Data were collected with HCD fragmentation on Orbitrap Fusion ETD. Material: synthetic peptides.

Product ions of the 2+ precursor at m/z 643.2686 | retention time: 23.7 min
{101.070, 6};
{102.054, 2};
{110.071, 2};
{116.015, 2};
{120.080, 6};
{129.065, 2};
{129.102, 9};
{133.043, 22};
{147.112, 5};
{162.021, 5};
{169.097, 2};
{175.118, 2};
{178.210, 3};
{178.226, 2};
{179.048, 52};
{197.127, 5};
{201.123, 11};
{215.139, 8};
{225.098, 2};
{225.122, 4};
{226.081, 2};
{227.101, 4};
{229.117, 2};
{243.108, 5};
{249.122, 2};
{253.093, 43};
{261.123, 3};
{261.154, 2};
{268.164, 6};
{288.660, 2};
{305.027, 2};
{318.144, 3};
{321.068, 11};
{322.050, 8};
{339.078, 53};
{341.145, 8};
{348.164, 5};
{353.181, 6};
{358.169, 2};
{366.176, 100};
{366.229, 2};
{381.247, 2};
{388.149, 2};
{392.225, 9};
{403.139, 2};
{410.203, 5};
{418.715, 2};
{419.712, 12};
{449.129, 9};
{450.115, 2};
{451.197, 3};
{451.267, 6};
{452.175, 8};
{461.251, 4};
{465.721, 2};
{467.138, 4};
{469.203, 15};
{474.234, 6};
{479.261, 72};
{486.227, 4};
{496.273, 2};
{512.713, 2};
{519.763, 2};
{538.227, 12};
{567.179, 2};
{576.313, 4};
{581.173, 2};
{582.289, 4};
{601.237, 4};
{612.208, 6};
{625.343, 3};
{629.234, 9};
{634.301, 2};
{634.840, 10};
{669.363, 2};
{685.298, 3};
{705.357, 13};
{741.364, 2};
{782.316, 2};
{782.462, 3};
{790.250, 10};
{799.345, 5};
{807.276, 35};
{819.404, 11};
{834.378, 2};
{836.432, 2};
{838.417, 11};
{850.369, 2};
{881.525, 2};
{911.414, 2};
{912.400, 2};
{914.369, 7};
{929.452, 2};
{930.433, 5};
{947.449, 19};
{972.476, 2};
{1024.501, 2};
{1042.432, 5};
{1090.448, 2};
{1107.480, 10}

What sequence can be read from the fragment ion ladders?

For precursor m/z 643.2686 and charge 2+: neutral mass 1284.523 Da.

From a start of water plus a proton (19.018), the y ions read from the C-terminal end:
y1 179.048: +160.030 = C(+57.02)
y2 339.078: +160.030 = C(+57.02)
y3 467.138: +128.060 = Q
y 807.276: +340.138 = a gap, not read here
MH+ - last y ion: 478.25 = a gap, not read here

Reading from the N-terminal end, the b series starts at a proton (1.007):
b2 253.093: +252.086 = a gap, perhaps D + H
b3 366.176: +113.083 = L/I
b4 479.261: +113.085 = L/I
b5 576.313: +97.052 = P
b6 705.357: +129.044 = E
b7 819.404: +114.047 = N
b8 947.449: +128.045 = Q
b9 1107.480: +160.031 = C(+57.02)
Taking water and the last b ion from MH+ leaves 160.04 = C(+57.02)

The steps fix [gap 252.086]LLPENQC[Carbamidomethyl]C[Carbamidomethyl], where a mass stands for residues that they leave open. L stands for leucine or isoleucine, which have the same mass.

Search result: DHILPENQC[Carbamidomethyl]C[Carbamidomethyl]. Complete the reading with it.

- DH: calculated 252.086, observed 252.086
Whole peptide: calculated 1284.523 Da, measured 1284.523.

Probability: 99%
Annotation: Imm-Q 101.070 | Imm-E 102.054 | Imm-H 110.071 | Imm-C(cam) 133.043 | y(1) 179.048 | a(2) 225.098 | PE internal 227.101 | NQ internal 243.108 | b(2) 253.093 | b(5) 2+ 288.660 | y(2)-H2O 321.068 | y(2) 339.078 | PEN internal 341.145 | b(3)-H2O 348.164 | b(6) 2+ 353.181 | b(3) 366.176 | NQC[Carbamidomethyl] internal 403.139 | b(7) 2+ 410.203 | y(3)-H2O 449.129 | y(3)-NH3 450.115 | a(4) 451.267 | b(4)-H2O 461.251 | b(8)-NH3 2+ 465.721 | y(3) 467.138 | PENQ internal 469.203 | b(8) 2+ 474.234 | b(4) 479.261 | b(5) 576.313 | PENQC[Carbamidomethyl] internal 629.234 | b(6) 705.357 | y(6)-NH3 790.250 | y(6) 807.276 | b(7) 819.404 | b(8)-H2O 929.452 | b(8)-NH3 930.433 | b(8) 947.449 | b(9) 1107.480